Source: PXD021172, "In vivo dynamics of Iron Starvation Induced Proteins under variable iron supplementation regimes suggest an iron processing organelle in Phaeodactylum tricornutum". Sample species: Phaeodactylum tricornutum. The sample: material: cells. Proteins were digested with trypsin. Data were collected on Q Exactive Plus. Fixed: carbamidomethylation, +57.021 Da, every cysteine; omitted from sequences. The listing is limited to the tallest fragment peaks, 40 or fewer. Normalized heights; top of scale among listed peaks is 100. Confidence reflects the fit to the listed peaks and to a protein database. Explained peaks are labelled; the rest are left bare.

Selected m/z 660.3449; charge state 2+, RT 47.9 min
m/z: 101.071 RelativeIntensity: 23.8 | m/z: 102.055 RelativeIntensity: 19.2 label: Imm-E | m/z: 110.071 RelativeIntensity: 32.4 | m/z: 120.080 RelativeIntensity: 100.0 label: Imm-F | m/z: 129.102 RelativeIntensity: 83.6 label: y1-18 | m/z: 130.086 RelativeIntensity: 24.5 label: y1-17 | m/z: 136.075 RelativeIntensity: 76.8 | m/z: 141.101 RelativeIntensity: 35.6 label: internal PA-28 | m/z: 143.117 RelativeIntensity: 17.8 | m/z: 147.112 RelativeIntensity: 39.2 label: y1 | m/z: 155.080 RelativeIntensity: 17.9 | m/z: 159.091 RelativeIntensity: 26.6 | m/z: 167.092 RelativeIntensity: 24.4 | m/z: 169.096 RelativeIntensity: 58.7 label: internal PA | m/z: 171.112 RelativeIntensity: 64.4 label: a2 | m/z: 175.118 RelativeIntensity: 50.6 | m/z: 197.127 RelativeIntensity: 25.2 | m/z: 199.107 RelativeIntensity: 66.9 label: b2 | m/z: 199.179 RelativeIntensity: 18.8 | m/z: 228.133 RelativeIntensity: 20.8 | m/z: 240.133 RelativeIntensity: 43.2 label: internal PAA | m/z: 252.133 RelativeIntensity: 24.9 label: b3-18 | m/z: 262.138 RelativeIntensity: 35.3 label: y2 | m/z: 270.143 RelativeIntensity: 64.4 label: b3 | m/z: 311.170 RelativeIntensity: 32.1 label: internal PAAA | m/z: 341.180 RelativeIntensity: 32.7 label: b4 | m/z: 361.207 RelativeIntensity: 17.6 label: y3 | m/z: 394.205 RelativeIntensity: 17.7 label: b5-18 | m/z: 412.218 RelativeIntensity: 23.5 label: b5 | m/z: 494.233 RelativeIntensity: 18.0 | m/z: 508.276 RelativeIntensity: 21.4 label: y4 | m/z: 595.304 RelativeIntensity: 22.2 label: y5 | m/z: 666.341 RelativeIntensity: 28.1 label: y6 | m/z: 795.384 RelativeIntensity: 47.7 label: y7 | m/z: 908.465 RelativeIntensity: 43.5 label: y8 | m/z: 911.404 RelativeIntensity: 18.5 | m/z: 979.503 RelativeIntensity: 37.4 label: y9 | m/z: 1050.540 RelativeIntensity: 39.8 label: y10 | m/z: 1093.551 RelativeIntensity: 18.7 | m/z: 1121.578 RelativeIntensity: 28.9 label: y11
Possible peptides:
  TPAAAIEASFVDK [very high, 99%]
PTMs: none
Monoisotopic mass: 1318.6769 Da
Precursor mass error: -1.2 ppm
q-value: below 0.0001
Protein match: Small ribosomal subunit protein uS17 N-terminal domain-containing protein (PHATRDRAFT_28562, B7G2U6)
Protein positions: 53-65
Precursor neutral mass: 1318.675 Da